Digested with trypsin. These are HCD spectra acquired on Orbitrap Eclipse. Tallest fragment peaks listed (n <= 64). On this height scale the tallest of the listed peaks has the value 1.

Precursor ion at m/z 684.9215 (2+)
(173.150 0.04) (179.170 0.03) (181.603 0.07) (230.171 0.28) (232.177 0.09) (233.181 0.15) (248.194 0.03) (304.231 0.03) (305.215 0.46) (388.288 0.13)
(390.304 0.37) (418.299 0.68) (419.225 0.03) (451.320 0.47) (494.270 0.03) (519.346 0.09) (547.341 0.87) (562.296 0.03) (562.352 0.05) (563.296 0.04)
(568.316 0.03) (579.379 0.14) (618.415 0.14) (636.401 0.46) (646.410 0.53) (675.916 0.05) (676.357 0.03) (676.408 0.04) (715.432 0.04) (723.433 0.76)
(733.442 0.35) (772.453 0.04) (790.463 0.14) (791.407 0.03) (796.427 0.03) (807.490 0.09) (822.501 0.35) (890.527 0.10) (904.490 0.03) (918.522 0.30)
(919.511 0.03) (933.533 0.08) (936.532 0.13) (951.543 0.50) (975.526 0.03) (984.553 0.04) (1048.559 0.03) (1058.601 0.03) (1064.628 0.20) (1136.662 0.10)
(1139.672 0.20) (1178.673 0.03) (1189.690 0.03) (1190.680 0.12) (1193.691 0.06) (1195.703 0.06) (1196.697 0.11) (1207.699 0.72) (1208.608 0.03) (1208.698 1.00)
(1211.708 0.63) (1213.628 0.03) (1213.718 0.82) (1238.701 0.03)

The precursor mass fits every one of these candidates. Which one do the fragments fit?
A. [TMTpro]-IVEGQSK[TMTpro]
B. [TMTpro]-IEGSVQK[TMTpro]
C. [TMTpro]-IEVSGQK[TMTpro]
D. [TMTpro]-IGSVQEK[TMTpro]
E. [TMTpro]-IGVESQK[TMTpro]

The answer is C.

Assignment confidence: very high
Peaks accounted for: 451.320 (y1), 579.379 (y2), 636.401 (y3), 723.433 (y4), 822.501 (y5), 951.543 (y6), 418.299 (b1), 547.341 (b2), 646.410 (b3), 733.442 (b4), 790.463 (b5), 918.522 (b6), 562.352 (y2-NH3), 933.533 (y6-H2O), 715.432 (b4-H2O), 772.453 (b5-H2O), 390.304 (a1), 519.346 (a2), 618.415 (a3), 890.527 (a6), 675.916 (p-H2O++), 676.408 (p-NH3++), 305.215 (tag ion)